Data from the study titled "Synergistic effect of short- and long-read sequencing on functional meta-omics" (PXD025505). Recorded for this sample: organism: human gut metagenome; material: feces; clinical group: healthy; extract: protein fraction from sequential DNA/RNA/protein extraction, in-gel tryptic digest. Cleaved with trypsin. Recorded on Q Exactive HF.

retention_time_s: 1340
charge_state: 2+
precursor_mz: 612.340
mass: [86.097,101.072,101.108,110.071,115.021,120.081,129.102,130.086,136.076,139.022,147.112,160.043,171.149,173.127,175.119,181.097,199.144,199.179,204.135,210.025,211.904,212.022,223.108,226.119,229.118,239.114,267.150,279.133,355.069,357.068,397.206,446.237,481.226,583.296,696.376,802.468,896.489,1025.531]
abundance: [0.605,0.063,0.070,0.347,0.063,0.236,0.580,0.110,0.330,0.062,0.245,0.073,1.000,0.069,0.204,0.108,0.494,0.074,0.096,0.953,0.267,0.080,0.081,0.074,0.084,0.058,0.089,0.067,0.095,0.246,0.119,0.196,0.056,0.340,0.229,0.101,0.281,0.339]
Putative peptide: VVESIIHNQGK, firm
Mods: none
Monoisotopic mass: 1222.6670 Da
Share of listed intensity explained: 61%
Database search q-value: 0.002
Measured neutral mass: 1222.665 Da
Peak identities:
- imm L/I, 86.097
- imm Q, 101.072
- imm K, 101.108
- imm H, 110.071
- y_1-H2O, 129.102
- y_1-NH3, 130.086
- y_1, 147.112
- a_2, 171.149
- b_2, 199.144
- y_2, 204.135
- internal VE, 229.118
- b_4-H2O, 397.206
- y_4, 446.237
- y_5, 583.296
- y_6, 696.376
- y_8, 896.489
- y_9, 1025.531